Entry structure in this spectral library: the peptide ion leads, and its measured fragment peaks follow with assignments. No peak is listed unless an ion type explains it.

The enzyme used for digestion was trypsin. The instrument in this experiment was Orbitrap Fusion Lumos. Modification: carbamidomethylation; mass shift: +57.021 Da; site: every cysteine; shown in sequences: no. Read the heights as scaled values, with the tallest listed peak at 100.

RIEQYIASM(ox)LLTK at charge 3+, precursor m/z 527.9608
peak_mz=147.112 | i=7 | label=y1
peak_mz=197.128 | i=5 | label=internal-LT-H2O
peak_mz=215.139 | i=6 | label=internal-LT
peak_mz=243.134 | i=5 | label=internal-IE
peak_mz=248.160 | i=10 | label=y2
peak_mz=264.150 | i=4 | label=b4(2+)
peak_mz=306.112 | i=5 | label=internal-ASM(ox)
peak_mz=361.244 | i=7 | label=y3
peak_mz=399.235 | i=28 | label=b3
peak_mz=474.327 | i=4 | label=y4
peak_mz=644.392 | i=6 | label=y6-CH4SO
peak_mz=662.359 | i=46 | label=a5
peak_mz=690.354 | i=100 | label=b5
peak_mz=708.393 | i=18 | label=y6
peak_mz=715.431 | i=33 | label=y7-CH4SO
peak_mz=779.430 | i=51 | label=y7
peak_mz=803.438 | i=12 | label=b6
peak_mz=892.518 | i=7 | label=y8
Est. probability: 0.99